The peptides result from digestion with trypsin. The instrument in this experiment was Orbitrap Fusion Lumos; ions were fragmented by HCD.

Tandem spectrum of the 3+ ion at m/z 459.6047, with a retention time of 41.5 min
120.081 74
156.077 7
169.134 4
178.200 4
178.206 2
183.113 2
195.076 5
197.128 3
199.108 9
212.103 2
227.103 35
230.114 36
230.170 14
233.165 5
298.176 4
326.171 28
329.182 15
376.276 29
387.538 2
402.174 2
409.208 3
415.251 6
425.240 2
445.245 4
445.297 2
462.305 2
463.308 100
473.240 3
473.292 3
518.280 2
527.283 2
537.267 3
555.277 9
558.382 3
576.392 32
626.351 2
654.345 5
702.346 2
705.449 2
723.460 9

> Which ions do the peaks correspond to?
immonium F (120.081), int VP-CO (169.134), int VP (197.128), int PE-CO (199.108), b2-H2O (212.103), int PE (227.103), b2 (230.114), cleaved tag (230.170), int VPE (326.171), b3 (329.182), y1 (376.276), b4-NH3 (409.208), int VPEV (425.240), y2-H2O (445.297), y2 (463.308), int PEVF (473.240), a5 (527.283), b5-H2O (537.267), b5 (555.277), y3-H2O (558.382), y3 (576.392), a6 (626.351), b6 (654.345), y4-H2O (705.449), y4 (723.460)

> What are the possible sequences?
TQVPEVFLSK(+229.16)
ID confidence: high

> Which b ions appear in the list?
b2, b3, b5 and b6.